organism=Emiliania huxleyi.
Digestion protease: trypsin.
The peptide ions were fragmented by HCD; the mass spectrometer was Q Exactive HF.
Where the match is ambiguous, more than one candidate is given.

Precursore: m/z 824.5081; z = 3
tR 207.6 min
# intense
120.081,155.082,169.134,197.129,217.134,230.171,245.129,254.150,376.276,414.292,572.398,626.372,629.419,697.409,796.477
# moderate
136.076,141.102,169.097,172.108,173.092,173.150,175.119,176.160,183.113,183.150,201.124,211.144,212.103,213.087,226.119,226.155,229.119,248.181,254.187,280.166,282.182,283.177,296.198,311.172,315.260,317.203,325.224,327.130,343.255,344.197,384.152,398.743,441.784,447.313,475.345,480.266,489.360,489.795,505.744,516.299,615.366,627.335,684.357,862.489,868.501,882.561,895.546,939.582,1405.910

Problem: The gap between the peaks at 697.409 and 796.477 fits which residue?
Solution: The separation is 99.068, consistent with valine (V) at residue mass 99.068.

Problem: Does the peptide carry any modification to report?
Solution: Yes, this peptide carries a TMT 6/10/11-plex tag on the N-terminus and a TMT 6/10/11-plex tag on K22.

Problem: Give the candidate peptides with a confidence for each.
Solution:
* (tmt)-LAPDAVVTAGPVVIGPGVGPVK(tmt): 99%

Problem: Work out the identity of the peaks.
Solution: {"GPG internal": 212.10, "AGP internal": 226.12, "tag ion": 230.17, "GPV internal": 254.15, "PVV internal": 296.20, "GPGV internal": 311.17, "a1": 315.26, "b1": 343.26, "y1": 376.28, "b2": 414.29, "y7++": 441.78, "y2": 475.35, "y3": 572.40, "b4": 626.37, "y4": 629.42, "b5": 697.41, "b6": 796.48, "y7": 882.56, "b7": 895.55, "y8": 939.58}

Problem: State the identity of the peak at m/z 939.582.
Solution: m/z: 939.582 | Ion: y8 | Description: the last 8 residues (GPGVGPVK), charge 1+